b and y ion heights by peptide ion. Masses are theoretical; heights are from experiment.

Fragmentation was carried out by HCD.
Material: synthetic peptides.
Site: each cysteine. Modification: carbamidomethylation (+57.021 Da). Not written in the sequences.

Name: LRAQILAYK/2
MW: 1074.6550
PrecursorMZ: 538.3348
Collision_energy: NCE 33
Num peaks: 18
147.113 450 y1
235.148 10 b4++
270.192 30 b2
291.690 30 b5++
310.176 410 y2
341.230 20 b3
348.232 60 b6++
381.213 170 y3
383.750 30 b7++
469.288 120 b4
481.793 10 y8++
494.297 50 y4
582.372 350 b5
607.381 10 y5
695.456 360 b6
766.493 999 b7
806.477 60 y7
929.557 330 b8

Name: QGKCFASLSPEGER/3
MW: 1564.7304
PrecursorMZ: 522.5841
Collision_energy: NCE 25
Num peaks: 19
175.119 20 y1
294.143 549 y5++
337.659 260 y6++
346.663 40 b6++
361.183 80 y3
390.179 70 b7++
437.717 100 y8++
446.721 70 b8++
490.226 130 y4
587.278 999 y5
621.281 20 b5
674.310 539 y6
692.318 40 b6
719.343 20 y13++
779.350 80 b7
787.394 90 y7
874.427 140 y8
892.435 40 b8
979.467 40 b9

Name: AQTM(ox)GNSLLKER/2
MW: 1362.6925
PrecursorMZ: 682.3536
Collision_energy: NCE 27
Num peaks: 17
175.119 190 y1
200.103 400 b2
301.151 150 b3
304.162 170 y2
432.257 230 y3
448.186 30 b4
532.282 150 y9++
545.341 120 y4
582.806 999 y10++
646.835 140 y11++
658.425 60 y5
745.457 110 y6
859.500 90 y7
916.521 400 y8
1063.556 150 y9
1164.604 440 y10
1189.588 60 b11

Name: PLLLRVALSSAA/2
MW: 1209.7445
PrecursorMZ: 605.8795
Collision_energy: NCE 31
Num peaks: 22
161.092 794 y2
211.144 999 b2
248.124 295 y3
324.228 487 b3
335.156 205 y4
382.263 410 b7++
437.312 64 b4
438.805 538 b8++
448.240 102 y5
482.321 423 b9++
525.837 423 b10++
593.413 192 b5
692.482 115 b6
763.519 640 b7
774.447 320 y8
876.603 858 b8
887.531 384 y9
963.635 538 b9
1000.615 986 y10
1050.667 653 b10
1113.699 230 y11
1121.704 102 b11

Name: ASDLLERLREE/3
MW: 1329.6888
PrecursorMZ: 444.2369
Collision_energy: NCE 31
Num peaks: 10
148.060 50 y1
159.076 70 b2
274.103 20 b3
351.698 50 y5++
416.220 30 y6++
472.762 130 y7++
529.304 390 y8++
546.288 20 y4
586.817 829 y9++
630.333 999 y10++

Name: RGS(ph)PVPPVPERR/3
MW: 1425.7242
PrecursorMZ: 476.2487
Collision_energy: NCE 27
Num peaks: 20
166.114 160 y2++
175.119 70 y1
214.130 50 b2
279.161 160 y4++
289.128 20 b5++
331.220 40 y2
337.655 120 b6++
377.222 20 y6++
381.128 100 b3
425.748 999 y7++
523.809 480 y9++
557.315 290 y4
577.249 490 b5
635.819 20 y11++
656.384 40 y5
674.302 20 b6
753.437 80 y6
850.489 50 y7
870.423 30 b8
1096.519 40 b10

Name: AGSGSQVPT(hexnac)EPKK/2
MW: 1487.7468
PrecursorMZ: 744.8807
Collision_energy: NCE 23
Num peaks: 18
147.113 30 y1
216.098 10 b3
273.119 10 b4
360.151 50 b5
372.261 150 y3
488.210 120 b6
501.303 10 y4
565.309 10 y8++
587.278 549 b7
608.825 30 y9++
637.335 50 y10++
680.851 90 y11++
709.362 10 y12++
902.483 999 y6
1001.551 200 y7
1117.501 20 b10
1129.610 80 y8
1216.642 30 y9

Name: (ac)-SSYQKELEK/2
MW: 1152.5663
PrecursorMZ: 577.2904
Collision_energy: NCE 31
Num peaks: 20
147.113 999 y1
217.082 30 b2
276.155 480 y2
318.653 10 b5++
380.145 260 b3
387.721 80 y6++
389.239 370 y3
439.716 10 b7++
469.253 400 y7++
508.204 80 b4
512.769 899 y8++
518.282 360 y4
636.299 90 b5
646.377 579 y5
765.341 529 b6
774.436 470 y6
878.425 350 b7
937.499 200 y7
1007.468 170 b8
1024.531 140 y8

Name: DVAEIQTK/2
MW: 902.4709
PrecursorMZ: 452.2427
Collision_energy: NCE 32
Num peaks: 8
147.113 78 y1
215.103 392 b2
248.160 215 y2
286.140 39 b3
376.219 137 y3
489.303 313 y4
618.346 215 y5
689.383 999 y6

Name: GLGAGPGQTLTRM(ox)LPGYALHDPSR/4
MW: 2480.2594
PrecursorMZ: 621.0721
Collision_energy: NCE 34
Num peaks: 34
171.113 270 b2
175.119 180 y1
228.134 380 b3
299.171 50 b4
306.148 210 y5++
356.193 30 b5
359.204 999 y3
362.690 70 y6++
398.209 60 y7++
474.231 170 y4
479.741 90 y8++
556.778 280 y10++
581.638 40 y15+++
611.290 350 y5
613.320 30 y11++
615.321 90 y16+++
658.007 30 y17+++
677.014 100 y18+++
708.362 30 b21+++
709.365 190 y19+++
724.374 180 y6
728.372 140 y20+++
752.051 30 y21+++
764.888 40 y13++
795.411 120 y7
815.412 70 y14++
852.457 30 b10
871.954 60 y15++
922.478 130 y16++
958.474 50 y8
986.507 70 y17++
1015.018 50 y18++
1015.496 180 y9
1112.548 280 y10

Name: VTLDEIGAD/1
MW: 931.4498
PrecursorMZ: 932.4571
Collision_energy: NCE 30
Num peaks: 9
201.123 579 b2
205.082 120 y2
262.103 170 y3
314.207 130 b3
375.187 390 y4
429.234 609 b4
558.277 999 b5
671.361 160 b6
728.383 100 b7

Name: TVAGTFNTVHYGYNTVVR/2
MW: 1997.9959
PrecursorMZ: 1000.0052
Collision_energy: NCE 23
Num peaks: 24
175.119 190 y1
201.123 90 b2
274.187 70 y2
373.256 60 y3
474.303 60 y4
588.346 80 y5
691.341 90 b7
711.860 130 y12++
785.394 140 y13++
792.389 90 b8
808.431 470 y7
835.918 130 y14++
864.429 360 y15++
891.457 190 b9
899.947 999 y16++
971.495 639 y8
1028.516 430 b10
1108.553 999 y9
1191.579 300 b11
1207.622 200 y10
1308.670 180 y11
1422.712 200 y12
1569.781 110 y13
1824.891 110 b17

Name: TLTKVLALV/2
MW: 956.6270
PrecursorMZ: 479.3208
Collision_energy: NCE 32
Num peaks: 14
118.086 749 y1
215.139 340 b2
231.170 390 y2
302.207 20 y3
316.187 50 b3
364.239 30 b7++
415.292 20 y4
444.282 60 b4
543.350 170 b5
642.455 40 y6
656.434 220 b6
727.471 999 b7
743.503 470 y7
840.555 270 b8